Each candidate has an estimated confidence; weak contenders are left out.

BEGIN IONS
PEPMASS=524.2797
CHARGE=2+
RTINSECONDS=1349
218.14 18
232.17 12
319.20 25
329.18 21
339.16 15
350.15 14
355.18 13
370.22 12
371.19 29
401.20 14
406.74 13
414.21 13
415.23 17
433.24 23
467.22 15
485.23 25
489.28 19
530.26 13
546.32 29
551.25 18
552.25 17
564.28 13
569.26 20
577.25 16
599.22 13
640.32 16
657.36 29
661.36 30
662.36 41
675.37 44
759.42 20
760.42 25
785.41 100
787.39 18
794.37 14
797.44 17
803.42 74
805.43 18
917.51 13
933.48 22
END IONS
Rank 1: MIQELNTAK
Estimated confidence: firm
Formula: C44H78N12O15S
Calculated monoisotopic mass: 1046.5430 Da
Intensity explained: 47%
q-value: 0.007
Precursor neutral mass: 1046.545 Da
Assigned peaks:
319.20: y3
329.18: y6-H2O(2+)
355.18: b3-H2O
371.19: int. IQE
415.23: y4-H2O
433.24: y4
485.23: int. QELN
546.32: y5
657.36: y6-H2O
675.37: y6
785.41: y7-H2O
803.42: y7

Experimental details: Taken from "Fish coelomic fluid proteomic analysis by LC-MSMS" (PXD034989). The proteins had been digested by trypsin. Run on timsTOF Pro.